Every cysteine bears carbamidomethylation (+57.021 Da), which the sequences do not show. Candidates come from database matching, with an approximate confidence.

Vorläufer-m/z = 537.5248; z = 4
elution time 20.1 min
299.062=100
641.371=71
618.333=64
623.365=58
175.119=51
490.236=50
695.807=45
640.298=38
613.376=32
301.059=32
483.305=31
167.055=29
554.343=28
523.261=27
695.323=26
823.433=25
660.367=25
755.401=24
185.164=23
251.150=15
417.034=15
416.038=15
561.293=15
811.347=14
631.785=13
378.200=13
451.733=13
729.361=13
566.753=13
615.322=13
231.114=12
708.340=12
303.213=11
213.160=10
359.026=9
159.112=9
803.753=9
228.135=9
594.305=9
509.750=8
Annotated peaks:
* 641.371 = b7
* 618.333 = y5
* 623.365 = b7-H2O
* 175.119 = y1
* 490.236 = y4
* 695.807 = y11-NH3++
* 640.298 = y10++
* 613.376 = a7
* 483.305 = b5
* 554.343 = b6
* 695.323 = y11-H2O++
* 755.401 = y6
* 631.785 = y10-NH3++
* 378.200 = y6++
* 451.733 = y7++
* 566.753 = y9++
* 228.135 = int. VQ
Sequences that fit:
* VRGAVASVQFDDFHKNSNR - 99%
Modified residues: none | Formula: C92H143N31O29 | Precursor error: +1.5 ppm | Matched intensity: 56% | Bonds covered: 10 of 18 | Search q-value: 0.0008 | Precursor neutral mass: 2146.070 Da

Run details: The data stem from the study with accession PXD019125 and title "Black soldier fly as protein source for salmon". The sample was obtained from Salmo salar. The sample: material: skin mucus; time: 7 weeks of feeding. The proteins underwent trypsin digestion. Acquisition details: instrument Q Exactive, fragmentation HCD.